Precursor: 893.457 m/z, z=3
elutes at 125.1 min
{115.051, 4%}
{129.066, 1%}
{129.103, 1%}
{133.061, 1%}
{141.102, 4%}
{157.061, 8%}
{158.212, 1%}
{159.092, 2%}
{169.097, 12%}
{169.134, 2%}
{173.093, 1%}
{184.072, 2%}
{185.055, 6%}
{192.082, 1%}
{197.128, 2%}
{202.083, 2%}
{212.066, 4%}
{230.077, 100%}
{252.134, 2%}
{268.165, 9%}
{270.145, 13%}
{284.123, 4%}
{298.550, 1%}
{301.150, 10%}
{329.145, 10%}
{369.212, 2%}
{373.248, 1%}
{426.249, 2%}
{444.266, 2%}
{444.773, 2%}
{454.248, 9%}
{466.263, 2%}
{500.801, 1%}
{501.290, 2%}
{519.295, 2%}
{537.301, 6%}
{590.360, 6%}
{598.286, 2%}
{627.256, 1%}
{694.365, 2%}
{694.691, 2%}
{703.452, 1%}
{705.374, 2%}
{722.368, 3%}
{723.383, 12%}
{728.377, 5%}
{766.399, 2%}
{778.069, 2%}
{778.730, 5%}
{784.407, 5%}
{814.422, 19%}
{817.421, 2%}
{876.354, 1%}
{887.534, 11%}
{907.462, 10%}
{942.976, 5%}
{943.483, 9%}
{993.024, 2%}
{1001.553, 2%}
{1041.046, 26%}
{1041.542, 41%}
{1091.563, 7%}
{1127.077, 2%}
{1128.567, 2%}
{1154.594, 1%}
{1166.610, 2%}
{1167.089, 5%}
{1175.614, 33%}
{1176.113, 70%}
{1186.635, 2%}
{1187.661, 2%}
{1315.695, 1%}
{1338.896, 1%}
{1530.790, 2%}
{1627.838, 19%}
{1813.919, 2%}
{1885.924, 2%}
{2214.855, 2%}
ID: NN[Deamidated]VPATPVAWPSQEGQNPSLSSIRK (fair) or N[Deamidated]NVPATPVAWPSQEGQNPSLSSIRK (speculative)
Source protein: Carbamoyl-phosphate synthase [ammonia], mitochondrial (CPS1, P31327)
Neutral mass: 2677.349 Da
Fragment matches (best match):
129.103: y1-H2O
141.102: int PA-CO
159.092: imm. W
169.097: int PA
169.134: int VP-CO
173.093: int AT
197.128: int VP
202.083: a2
212.066: b2-H2O
230.077: b2
252.134: int PAT-H2O
268.165: int VPA
270.145: int PAT
301.150: a3
329.145: b3
369.212: int VPAT
444.266: y8^2+
466.263: int PATPV
501.290: y9^2+
537.301: int PATPVA
590.360: y5
598.286: b6
703.452: y6
722.368: y13^2+
814.422: y15^2+
887.534: y8
907.462: y16^2+
942.976: y17^2+
943.483: y17^2+ M+1
1041.046: y19^2+
1041.542: y19^2+ M+1
1091.563: y20^2+
1127.077: y21^2+
1166.610: y22-H2O^2+
1167.089: y22-NH3^2+
1175.614: y22^2+
1176.113: y22^2+ M+1
1186.635: y11
1315.695: y12
1530.790: y14
1627.838: y15
1813.919: y16

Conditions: Origin (species): Homo sapiens. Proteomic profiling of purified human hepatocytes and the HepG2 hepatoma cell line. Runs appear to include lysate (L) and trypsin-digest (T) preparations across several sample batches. Sample conditions: method: Q Exactive, LC-MS/MS. Ion dissociation was performed by HCD.